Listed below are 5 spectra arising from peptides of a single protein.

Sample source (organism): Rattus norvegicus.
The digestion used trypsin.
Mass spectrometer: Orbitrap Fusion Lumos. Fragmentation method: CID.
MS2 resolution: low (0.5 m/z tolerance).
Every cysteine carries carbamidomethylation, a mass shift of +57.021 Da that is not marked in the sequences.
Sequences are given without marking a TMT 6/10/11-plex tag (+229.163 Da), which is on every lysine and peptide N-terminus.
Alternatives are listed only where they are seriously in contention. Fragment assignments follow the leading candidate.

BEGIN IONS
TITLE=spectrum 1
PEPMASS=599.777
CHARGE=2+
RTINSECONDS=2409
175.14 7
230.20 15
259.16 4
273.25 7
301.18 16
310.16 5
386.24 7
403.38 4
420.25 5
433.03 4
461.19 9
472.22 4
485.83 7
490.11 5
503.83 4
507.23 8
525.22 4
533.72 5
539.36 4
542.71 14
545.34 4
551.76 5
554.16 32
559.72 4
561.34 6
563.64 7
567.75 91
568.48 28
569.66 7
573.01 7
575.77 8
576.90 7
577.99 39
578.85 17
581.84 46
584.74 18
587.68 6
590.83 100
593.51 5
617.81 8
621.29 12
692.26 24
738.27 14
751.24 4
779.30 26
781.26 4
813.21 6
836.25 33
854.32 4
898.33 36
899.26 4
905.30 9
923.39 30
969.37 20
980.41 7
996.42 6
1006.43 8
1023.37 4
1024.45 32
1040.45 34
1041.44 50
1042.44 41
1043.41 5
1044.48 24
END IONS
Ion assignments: y1 +R at 175.14 | y4 +GST at 420.25 | y5 +S at 507.23 | y7 +CA at 738.27 | y8 +C at 898.33 | b1 +A at 301.18 | b2 +C at 461.19 | b3 +C at 621.29 | b4 +A at 692.26 | b5 +S at 779.30 | b6 +G at 836.25 | b7 +S at 923.39 | b8 +T at 1024.45 | y2-NH3 at 259.16 | y5-NH3 at 490.11 | b7-H2O at 905.30 | b8-H2O at 1006.43 | a1 at 273.25 | a8 at 996.42 | parent-H2O²⁺ at 590.83 | y8 isotope at 899.26
Interpretation: ACCASGSTR
Certainty: almost certain

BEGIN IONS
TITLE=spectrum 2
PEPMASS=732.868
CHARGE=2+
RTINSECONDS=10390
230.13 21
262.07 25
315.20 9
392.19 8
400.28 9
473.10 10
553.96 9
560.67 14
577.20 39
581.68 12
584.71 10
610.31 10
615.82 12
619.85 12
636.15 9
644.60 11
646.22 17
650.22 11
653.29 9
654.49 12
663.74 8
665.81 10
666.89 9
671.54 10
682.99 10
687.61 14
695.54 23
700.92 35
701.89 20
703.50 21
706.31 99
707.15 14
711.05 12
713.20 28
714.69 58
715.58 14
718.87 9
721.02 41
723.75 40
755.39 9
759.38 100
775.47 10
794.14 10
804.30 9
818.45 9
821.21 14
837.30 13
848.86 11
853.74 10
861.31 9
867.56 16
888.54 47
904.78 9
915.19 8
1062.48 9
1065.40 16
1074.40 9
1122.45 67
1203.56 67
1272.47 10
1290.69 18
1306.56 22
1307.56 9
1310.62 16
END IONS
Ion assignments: y2 +SR at 262.07 | y4 +WE at 577.20 | y5 +E at 706.31 | y6 +D at 821.21 | y8 +PF at 1065.40 | y9 +G at 1122.45 | b2 +LG at 400.28 | b5 +PFD at 759.38 | b6 +E at 888.54 | b7 +W at 1074.40 | b8 +E at 1203.56 | b9 +S at 1290.69 | y6-NH3 at 804.30 | a1 at 315.20 | parent-H2O²⁺ at 723.75 | y5 isotope at 707.15
Interpretation: LGPFDEWESR
Certainty: almost certain

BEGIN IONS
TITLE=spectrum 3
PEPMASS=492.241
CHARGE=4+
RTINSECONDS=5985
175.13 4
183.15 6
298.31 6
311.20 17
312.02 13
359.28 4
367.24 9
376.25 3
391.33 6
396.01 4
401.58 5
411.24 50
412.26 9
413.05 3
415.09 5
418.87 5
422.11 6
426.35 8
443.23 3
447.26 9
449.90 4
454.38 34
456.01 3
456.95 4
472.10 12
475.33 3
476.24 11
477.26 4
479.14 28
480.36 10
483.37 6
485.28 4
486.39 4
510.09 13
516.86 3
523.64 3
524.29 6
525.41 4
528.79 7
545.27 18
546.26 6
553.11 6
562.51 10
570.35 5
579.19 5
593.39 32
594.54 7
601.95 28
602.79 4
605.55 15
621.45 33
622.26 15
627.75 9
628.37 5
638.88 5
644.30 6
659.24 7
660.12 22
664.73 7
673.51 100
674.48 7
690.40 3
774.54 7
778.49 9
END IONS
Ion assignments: y1 +R at 175.13 | y3 +VH at 411.24 | y4 +I at 524.29 | y5 +P at 621.45 | y5²⁺ at 311.20 | y9²⁺ at 570.35 | y10²⁺ +H at 638.88 | b2 +MD at 476.24 | b4 +IT at 690.40 | b6²⁺ +HD at 472.10 | b8²⁺ +NE at 593.39 | b9²⁺ +C at 673.51 | b11²⁺ +PI at 778.49 | y3 isotope at 412.26 | b2 isotope at 477.26 | y5 isotope at 622.26
Interpretation: MDITHDNECPIVHR
Certainty: almost certain

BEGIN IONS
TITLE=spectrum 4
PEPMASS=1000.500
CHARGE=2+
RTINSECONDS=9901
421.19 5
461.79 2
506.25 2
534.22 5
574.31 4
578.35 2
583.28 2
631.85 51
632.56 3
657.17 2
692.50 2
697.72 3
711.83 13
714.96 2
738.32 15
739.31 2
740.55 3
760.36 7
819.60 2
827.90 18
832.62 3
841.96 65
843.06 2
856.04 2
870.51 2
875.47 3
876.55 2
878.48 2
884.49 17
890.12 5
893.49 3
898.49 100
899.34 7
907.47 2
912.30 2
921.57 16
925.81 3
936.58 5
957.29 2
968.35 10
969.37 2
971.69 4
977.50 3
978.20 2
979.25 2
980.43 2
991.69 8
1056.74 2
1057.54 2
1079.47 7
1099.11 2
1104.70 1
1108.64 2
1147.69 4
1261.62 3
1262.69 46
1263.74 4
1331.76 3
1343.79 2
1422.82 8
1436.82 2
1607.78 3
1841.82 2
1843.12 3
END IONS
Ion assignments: y4 at 578.35 | y5 +C at 738.32 | y8 +PED at 1079.47 | y11 +GNK at 1607.78 | b4 at 921.57 | b6 +PE at 1147.69 | b6²⁺ at 574.31 | b7 +D at 1262.69 | b7²⁺ at 631.85 | b8 +C at 1422.82 | b8²⁺ at 711.83 | b9²⁺ +P at 760.36 | b10²⁺ +Y at 841.96 | b11²⁺ +L at 898.49 | a4 at 893.49 | parent-H2O²⁺ at 991.69 | y5 isotope at 739.31 | b7 isotope at 1263.74
Interpretation: YGNKPEDCPYLW
Certainty: almost certain

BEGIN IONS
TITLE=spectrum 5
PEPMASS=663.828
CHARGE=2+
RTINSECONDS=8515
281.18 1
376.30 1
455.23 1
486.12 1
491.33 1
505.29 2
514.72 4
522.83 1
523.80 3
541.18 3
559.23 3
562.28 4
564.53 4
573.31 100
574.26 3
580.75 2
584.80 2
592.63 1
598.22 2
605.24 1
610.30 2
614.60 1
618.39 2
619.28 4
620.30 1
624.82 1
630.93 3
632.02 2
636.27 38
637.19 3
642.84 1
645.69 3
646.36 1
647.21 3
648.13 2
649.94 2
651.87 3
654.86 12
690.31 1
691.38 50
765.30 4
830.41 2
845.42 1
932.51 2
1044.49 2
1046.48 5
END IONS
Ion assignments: y6 at 636.27 | y7 +E at 765.30 | b3 +NFA at 562.28 | b4 +E at 691.38 | b6 +PG at 845.42 | b7 +S at 932.51 | b8 +N at 1046.48 | y6-H2O at 618.39 | y6-NH3 at 619.28 | parent-H2O²⁺ at 654.86 | y6-NH3 isotope at 620.30 | y6 isotope at 637.19
Interpretation: NFAEPGSNVY
Certainty: almost certain

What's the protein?
Glycogen debranching enzyme (Agl, A6HVA9).